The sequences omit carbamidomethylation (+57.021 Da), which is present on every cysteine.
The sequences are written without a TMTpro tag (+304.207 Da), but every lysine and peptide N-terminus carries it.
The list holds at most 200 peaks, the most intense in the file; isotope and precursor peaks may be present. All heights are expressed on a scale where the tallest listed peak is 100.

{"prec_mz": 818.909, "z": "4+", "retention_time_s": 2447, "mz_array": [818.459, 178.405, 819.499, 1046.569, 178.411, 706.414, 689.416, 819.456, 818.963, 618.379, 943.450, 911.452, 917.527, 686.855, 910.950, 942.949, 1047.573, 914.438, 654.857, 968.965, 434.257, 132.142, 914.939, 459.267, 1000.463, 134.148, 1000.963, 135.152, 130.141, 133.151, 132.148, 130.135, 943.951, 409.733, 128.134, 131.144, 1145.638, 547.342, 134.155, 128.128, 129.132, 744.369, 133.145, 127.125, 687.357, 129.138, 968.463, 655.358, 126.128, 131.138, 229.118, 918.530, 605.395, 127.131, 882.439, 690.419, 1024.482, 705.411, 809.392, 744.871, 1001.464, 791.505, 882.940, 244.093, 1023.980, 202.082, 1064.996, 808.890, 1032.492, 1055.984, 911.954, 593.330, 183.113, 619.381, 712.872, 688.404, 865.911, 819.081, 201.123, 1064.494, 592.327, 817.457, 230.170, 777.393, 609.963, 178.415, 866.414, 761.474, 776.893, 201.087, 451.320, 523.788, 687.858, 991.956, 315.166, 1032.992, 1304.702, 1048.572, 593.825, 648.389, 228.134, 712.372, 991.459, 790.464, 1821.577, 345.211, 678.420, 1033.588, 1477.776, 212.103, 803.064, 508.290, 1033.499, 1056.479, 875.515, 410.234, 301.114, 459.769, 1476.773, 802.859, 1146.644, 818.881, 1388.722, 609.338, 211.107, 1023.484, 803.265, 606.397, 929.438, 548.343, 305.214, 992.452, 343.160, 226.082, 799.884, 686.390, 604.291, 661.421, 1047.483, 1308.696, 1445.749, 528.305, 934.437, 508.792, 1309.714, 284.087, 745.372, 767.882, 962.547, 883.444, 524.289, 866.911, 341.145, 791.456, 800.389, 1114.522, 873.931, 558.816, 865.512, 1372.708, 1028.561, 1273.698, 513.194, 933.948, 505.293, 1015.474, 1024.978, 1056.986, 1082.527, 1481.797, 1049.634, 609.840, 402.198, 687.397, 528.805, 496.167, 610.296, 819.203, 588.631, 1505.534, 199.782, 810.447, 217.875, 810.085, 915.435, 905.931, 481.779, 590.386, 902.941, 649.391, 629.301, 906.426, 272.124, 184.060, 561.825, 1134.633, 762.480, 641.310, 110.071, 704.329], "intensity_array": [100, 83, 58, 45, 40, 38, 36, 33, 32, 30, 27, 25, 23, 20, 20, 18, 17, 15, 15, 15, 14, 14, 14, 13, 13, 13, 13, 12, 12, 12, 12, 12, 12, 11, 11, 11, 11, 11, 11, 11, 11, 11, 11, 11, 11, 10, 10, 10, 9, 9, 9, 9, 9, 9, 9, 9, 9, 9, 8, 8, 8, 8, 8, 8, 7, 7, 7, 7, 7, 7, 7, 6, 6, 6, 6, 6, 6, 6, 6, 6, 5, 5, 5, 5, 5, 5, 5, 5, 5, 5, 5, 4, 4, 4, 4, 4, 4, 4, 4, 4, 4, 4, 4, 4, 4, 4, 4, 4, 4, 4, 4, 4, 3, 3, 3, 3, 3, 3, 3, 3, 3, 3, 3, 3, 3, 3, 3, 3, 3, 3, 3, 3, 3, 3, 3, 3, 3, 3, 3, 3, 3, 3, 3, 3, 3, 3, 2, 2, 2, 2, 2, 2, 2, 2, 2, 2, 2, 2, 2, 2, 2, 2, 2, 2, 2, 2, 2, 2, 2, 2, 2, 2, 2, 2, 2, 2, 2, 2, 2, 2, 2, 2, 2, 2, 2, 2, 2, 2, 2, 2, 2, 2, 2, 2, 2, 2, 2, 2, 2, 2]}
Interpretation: ELAAEVEVQDGPNEDGEMFM(ox)RPGK (75%); else ELAAEVEVQDGPNEDGEM(ox)FMRPGK (20%)
Same sequence; the site is what is uncertain.
Protein match: Cytochrome c1, heme protein, mitochondrial (CYC1, P08574)
Protein positions: 147-170
Taxon: Homo sapiens
Measured neutral mass: 3271.607 Da
Assignments under the best match: 126.128 [tag reporter] | 127.125 [tag reporter] | 127.131 [tag reporter] | 128.128 [tag reporter] | 128.134 [tag reporter] | 129.132 [tag reporter] | 129.138 [tag reporter] | 130.135 [tag reporter] | 130.141 [tag reporter] | 131.138 [tag reporter] | 131.144 [tag reporter] | 132.142 [tag reporter] | 132.148 [tag reporter] | 133.145 [tag reporter] | 133.151 [tag reporter] | 134.148 [tag reporter] | 134.155 [tag reporter] | 135.152 [tag reporter] | 272.124 [internal AAE] | 301.114 [internal QDG] | 305.214 [intact tag] | 341.145 [internal PNE] | 343.160 [internal VQD] | 434.257 [b(1)] | 451.320 [y(1)] | 513.194 [internal PNEDG] | 528.305 [y(6)²⁺] | 528.805 [y(6)²⁺ iso1] | 547.342 [b(2)] | 548.343 [b(2) iso1] | 561.825 [y(7)-CH4SO²⁺] | 590.386 [a(3)] | 593.825 [y(7)²⁺] | 605.395 [y(3)] | 606.397 [y(3) iso1] | 609.963 [y(13)³⁺] | 610.296 [y(13)³⁺ iso1] | 618.379 [b(3)] | 619.381 [b(3) iso1] | 654.857 [y(9)-CH4SO²⁺] | 655.358 [y(9)-CH4SO²⁺ iso1] | 661.421 [a(4)] | 686.855 [y(9)²⁺] | 687.357 [y(9)²⁺ iso1] | 687.858 [y(9)²⁺ iso2] | 689.416 [b(4)] | 690.419 [b(4) iso1] | 712.372 [y(10)-CH4SO²⁺] | 712.872 [y(10)-CH4SO²⁺ iso1] | 744.369 [y(10)²⁺] | 744.871 [y(10)²⁺ iso1] | 745.372 [y(10)²⁺ iso2] | 776.893 [y(11)-CH4SO²⁺] | 777.393 [y(11)-CH4SO²⁺ iso1] | 799.884 [y(11)-H2O²⁺] | 800.389 [y(11)-H2O²⁺ iso1] | 808.890 [y(11)²⁺] | 809.392 [y(11)²⁺ iso1] | 865.911 [y(12)²⁺] | 866.414 [y(12)²⁺ iso1] | 866.911 [y(12)²⁺ iso2] | 882.439 [y(13)-CH4SO²⁺] | 882.940 [y(13)-CH4SO²⁺ iso1] | 883.444 [y(13)-CH4SO²⁺ iso2] | 905.931 [y(13)-NH3²⁺] | 906.426 [y(13)-NH3²⁺ iso1] | 910.950 [y(14)-CH4SO²⁺] | 911.452 [y(14)-CH4SO²⁺ iso1] | 911.954 [y(14)-CH4SO²⁺ iso2] | 914.438 [y(13)²⁺] | 914.939 [y(13)²⁺ iso1] | 915.435 [y(13)²⁺ iso2] | 917.527 [b(6)] | 918.530 [b(6) iso1] | 933.948 [y(14)-H2O²⁺] | 934.437 [y(14)-NH3²⁺] | 942.949 [y(14)²⁺] | 943.450 [y(14)²⁺ iso1] | 943.951 [y(14)²⁺ iso2] | 968.463 [y(15)-CH4SO²⁺] | 968.965 [y(15)-CH4SO²⁺ iso1] | 991.459 [y(15)-H2O²⁺] | 991.956 [y(15)-H2O²⁺ iso1] | 992.452 [y(15)-H2O²⁺ iso2] | 1000.463 [y(15)²⁺] | 1000.963 [y(15)²⁺ iso1] | 1001.464 [y(15)²⁺ iso2] | 1028.561 [b(7)-H2O] | 1032.492 [y(16)-CH4SO²⁺] | 1032.992 [y(16)-CH4SO²⁺ iso1] | 1033.499 [y(16)-CH4SO²⁺ iso2] | 1046.569 [b(7)] | 1047.573 [b(7) iso1] | 1048.572 [b(7) iso2] | 1055.984 [y(16)-NH3²⁺] | 1056.479 [y(16)-NH3²⁺ iso1] | 1056.986 [y(16)-NH3²⁺ iso2] | 1064.494 [y(16)²⁺] | 1064.996 [y(16)²⁺ iso1] | 1145.638 [b(8)] | 1146.644 [b(8) iso1] | 1273.698 [b(9)] | 1372.708 [y(9)] | 1388.722 [b(10)] | 1445.749 [b(11)]

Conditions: Sampled organism(s): Homo sapiens. Proteins were cut into peptides with trypsin. The mass spectrometer used was Orbitrap Fusion Lumos, with HCD as the fragmentation method.